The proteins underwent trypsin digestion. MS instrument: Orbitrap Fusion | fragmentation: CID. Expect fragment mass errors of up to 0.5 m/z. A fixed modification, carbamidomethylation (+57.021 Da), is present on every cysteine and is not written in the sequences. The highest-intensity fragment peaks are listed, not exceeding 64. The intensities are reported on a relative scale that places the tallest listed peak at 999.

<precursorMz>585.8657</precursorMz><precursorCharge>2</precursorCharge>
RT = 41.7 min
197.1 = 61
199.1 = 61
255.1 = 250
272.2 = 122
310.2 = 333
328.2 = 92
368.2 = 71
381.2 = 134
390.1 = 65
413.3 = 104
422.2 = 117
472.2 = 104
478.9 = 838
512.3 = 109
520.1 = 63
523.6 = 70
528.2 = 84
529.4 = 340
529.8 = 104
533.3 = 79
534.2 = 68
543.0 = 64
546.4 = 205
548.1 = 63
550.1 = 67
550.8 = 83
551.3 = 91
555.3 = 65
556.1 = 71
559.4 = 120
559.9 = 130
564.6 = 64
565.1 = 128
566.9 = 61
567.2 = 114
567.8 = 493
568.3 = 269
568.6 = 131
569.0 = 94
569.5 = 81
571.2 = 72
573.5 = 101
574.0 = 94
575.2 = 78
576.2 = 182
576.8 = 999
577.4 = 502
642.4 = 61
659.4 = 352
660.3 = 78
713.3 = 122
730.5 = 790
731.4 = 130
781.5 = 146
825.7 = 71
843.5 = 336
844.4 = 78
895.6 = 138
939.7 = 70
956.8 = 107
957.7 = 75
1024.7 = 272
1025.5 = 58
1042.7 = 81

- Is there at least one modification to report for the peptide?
  No reportable modification.

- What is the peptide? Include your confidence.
  1) LTLIALRNEK (confidence 99%)

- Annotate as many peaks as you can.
  576.8 is precursor-18^2+, 478.9 is y8^2+, 730.5 is y6, 659.4 is y5, 529.4 is y9^2+, 843.5 is y7, 310.2 is b3-18, 1024.7 is b9, 546.4 is y4, 781.5 is b7, 895.6 is b8, 731.4 is y6 M+1, 512.3 is b5, 413.3 is a4, 328.2 is b3, 660.3 is y5 M+1, 844.4 is y7 M+1, 825.7 is y7-18, 390.1 is y3, 642.4 is y5-17, 197.1 is b2-18, 1025.5 is b9 M+1

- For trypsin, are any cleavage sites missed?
  1 in total, after R7.